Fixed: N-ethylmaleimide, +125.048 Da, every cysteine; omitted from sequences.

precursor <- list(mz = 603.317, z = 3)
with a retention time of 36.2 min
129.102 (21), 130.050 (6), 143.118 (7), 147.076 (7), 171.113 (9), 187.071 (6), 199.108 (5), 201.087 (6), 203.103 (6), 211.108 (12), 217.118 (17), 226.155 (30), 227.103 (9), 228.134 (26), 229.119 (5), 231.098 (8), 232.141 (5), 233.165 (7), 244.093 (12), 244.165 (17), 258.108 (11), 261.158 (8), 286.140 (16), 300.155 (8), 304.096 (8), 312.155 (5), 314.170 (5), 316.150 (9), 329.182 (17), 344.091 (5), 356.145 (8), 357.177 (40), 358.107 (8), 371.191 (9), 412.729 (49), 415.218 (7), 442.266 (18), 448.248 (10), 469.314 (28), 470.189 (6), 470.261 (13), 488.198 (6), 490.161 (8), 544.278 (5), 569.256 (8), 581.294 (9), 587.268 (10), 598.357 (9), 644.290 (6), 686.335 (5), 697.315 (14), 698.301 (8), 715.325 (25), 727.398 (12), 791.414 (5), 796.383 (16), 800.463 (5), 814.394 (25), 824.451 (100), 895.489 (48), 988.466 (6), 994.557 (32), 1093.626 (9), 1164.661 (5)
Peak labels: y2 (244.165); y4 (469.314); y5 (598.357); y6 (727.398); y7 (824.451); y7 2+ (412.729); y8 (895.489); y8 2+ (448.248); y9 (994.557); y10 (1093.626); y11 (1164.661); b2 (228.134); b3 (329.182); b6 (644.290); b7 (715.325); b8 (814.394); y1-H2O (129.102); y2-H2O (226.155); b2-NH3 (211.108); b3-NH3 (312.155); b7-H2O (697.315); b7-NH3 (698.301); b8-H2O (796.383); internal AV-CO (143.118); internal AV (171.113); internal EG (187.071); internal PE-CO (199.108); internal EA (201.087); internal TE-CO (203.103); internal PE (227.103); internal TE (231.098); internal GEA (258.108); internal EAV (300.155); internal PEE (356.145); internal GEAV (357.177); internal PEEPK (581.294)
Proposed peptides:
1. VQTEGEAVVAPEEPKPK [very strong, 98%]
Modified residues: none | Elemental formula: C79H130N20O28 | Share of listed intensity explained: 74% | Backbone bonds with an ion: 11 of 16 | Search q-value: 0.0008 | Species: Caenorhabditis elegans | Observed mass: 1806.929 Da | Specificity: one end was not made by the enzyme

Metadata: The sample originates from Caenorhabditis elegans. Recorded for this sample: material: whole worms; genotype: wild type; time: day 5 of adulthood; extract: diGly (K-ε-GG) peptide enrichment; treatment: vector RNAi (control). For digestion, trypsin was used. Data were collected with HCD fragmentation on Q Exactive HF.